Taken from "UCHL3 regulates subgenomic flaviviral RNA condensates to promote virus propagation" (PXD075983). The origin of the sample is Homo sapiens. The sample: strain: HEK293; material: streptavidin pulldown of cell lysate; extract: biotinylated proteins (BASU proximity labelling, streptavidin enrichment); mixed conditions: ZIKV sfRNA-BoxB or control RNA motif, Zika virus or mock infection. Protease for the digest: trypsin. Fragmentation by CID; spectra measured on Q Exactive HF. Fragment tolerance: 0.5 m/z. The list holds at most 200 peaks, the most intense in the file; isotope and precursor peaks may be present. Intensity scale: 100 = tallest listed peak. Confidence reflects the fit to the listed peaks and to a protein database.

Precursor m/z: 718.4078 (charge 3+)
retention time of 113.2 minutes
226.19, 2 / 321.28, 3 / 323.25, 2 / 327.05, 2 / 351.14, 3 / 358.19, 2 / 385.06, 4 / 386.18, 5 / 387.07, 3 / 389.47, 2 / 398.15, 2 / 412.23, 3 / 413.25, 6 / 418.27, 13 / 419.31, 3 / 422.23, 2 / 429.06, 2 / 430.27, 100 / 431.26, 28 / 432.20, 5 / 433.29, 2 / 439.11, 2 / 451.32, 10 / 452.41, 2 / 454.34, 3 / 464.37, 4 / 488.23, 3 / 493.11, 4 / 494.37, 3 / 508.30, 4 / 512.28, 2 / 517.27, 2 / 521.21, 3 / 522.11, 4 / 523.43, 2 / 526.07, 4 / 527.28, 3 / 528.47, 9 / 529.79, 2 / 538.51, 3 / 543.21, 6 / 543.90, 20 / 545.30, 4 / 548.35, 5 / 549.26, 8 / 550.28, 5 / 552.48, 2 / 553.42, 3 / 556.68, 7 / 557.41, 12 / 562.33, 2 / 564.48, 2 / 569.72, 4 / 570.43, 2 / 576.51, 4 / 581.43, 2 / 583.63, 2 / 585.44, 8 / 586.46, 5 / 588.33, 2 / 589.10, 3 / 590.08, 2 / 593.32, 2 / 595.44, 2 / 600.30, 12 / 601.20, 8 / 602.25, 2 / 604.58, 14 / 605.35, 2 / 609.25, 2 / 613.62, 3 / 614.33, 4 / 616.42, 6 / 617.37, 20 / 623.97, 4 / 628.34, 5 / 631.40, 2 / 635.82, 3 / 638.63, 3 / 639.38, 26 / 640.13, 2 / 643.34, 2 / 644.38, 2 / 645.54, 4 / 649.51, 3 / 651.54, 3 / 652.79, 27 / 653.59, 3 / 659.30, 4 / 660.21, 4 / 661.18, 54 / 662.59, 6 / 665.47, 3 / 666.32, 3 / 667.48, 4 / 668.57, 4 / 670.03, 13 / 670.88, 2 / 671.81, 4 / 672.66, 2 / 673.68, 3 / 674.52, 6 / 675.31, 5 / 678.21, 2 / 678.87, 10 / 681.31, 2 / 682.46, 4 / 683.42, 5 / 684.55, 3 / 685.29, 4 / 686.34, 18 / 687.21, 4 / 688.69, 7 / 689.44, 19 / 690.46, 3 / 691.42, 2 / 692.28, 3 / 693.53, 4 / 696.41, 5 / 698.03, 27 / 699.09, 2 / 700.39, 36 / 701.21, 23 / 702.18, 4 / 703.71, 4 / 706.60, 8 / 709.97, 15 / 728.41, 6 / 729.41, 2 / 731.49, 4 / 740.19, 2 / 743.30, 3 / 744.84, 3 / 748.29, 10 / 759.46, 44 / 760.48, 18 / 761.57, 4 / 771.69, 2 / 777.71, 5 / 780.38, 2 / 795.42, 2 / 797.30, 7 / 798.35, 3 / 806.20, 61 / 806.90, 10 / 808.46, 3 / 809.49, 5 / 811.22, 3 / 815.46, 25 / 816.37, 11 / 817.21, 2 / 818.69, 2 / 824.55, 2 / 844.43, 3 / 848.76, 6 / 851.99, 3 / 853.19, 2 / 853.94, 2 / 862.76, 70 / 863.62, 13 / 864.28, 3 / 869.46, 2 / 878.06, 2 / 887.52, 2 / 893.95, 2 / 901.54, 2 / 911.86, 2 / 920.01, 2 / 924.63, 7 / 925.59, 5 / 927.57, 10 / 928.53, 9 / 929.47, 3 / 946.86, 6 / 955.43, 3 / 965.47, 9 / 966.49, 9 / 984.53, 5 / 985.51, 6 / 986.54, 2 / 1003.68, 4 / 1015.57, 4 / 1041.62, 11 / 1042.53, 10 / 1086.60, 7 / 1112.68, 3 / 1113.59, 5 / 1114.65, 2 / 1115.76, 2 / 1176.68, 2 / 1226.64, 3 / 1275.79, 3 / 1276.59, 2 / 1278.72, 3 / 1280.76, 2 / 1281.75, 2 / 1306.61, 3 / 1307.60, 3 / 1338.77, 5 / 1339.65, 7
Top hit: [+304.2071]-IMPLPAGGPSISQGLPASR
Match probability: 99%
Next best: n/a
PTMs: a TMTpro tag on the N-terminus | Chemical formula: C89[13C]7H162N24[15N]2O27S | Calculated mass: 2152.1999 Da | Error: +0.8 ppm | Explained intensity: 40% | Bonds covered: 12 of 18 | Protein match: Nuclear receptor corepressor 1 (NCOR1, O75376) | Location: 1795-1813 | Taxon: Homo sapiens | Residues the ladder does not order: P3-L4, P5-A6, S10-I11, P16-R19
What each peak is: 418.27 = b1, 419.31 = b1 iso1, 430.27 = y4, 431.26 = y4 iso1, 549.26 = b2, 585.44 = y12++, 600.30 = y6, 661.18 = b11-H2O++, 670.03 = b11++, 698.03 = y15++, 728.41 = y7, 729.41 = y7 iso1, 759.46 = b4, 760.48 = b4 iso1, 806.20 = b14++, 815.46 = y8, 816.37 = y8 iso1, 862.76 = b15++, 927.57 = b6, 966.49 = b7-H2O, 984.53 = b7, 1015.57 = y10, 1041.62 = b8, 1112.68 = y11, 1226.64 = y13, 1338.77 = b11